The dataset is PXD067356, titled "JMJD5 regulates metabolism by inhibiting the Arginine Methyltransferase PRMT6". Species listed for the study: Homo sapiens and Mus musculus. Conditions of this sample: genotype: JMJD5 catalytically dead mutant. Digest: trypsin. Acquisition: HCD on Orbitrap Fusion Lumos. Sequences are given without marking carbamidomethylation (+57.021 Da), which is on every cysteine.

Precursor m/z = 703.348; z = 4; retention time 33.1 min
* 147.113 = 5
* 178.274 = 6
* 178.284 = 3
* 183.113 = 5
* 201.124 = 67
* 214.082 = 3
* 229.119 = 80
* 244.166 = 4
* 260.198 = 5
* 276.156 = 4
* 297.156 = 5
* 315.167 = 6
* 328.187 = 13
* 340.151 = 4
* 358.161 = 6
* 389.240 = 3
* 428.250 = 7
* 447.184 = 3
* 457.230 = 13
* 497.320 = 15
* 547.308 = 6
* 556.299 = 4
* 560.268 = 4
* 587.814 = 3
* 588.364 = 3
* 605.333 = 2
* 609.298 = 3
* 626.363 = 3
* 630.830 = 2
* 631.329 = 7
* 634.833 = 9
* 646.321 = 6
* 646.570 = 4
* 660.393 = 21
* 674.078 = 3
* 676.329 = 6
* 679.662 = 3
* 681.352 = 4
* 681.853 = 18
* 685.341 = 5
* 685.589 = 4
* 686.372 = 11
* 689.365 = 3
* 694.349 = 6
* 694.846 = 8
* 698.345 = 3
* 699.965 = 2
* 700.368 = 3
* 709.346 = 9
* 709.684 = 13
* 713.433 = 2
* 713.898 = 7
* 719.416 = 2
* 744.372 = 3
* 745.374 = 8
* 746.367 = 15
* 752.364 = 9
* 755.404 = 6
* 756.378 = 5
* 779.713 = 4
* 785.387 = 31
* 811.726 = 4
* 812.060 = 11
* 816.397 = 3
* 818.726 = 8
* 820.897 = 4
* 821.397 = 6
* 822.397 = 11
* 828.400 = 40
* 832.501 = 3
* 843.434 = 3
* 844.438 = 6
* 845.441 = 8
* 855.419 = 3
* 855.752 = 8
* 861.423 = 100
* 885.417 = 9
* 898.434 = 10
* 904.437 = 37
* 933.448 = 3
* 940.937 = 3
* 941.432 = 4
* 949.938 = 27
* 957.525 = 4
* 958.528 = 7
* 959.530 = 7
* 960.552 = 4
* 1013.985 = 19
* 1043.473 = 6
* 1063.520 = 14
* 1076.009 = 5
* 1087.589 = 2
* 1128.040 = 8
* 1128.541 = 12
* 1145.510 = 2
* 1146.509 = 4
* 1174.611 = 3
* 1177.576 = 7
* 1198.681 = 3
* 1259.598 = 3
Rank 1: VEVEVEVKEEENEIREDEEPPRK
Estimated confidence: 0.99
Molecular formula: C118H192N32O47
Explained intensity: 64%
Bonds covered: 17 of 22
Measured neutral mass: 2809.363 Da
Residues the ladder does not order: N12-E13, R15-D17, P20-R22
What each peak is: y1 147.113; y4 497.320; y5 626.363; y6 755.404; y10++ 634.833; y12++ 756.378; y13++ 820.897; y14++ 885.417; y15++ 949.938; y16++ 1013.985; y16+++ 676.329; y17++ 1063.520; y17+++ 709.346; y18++ 1128.040; y18+++ 752.364; y19++ 1177.576; y19+++ 785.387; y21+++ 861.423; y21++++ 646.321; y22+++ 904.437; b2 229.119; b3 328.187; b4 457.230; b5 556.299; b6 685.341; b14++ 828.400; y15-H2O++ 940.937; y15-NH3++ 941.432; a2 201.124; int(EVE-H2O) 340.151; int(EVE) 358.161; y21++++ isotope 646.570; y17+++ isotope 709.684; y13++ isotope 821.397; y18++ isotope 1128.541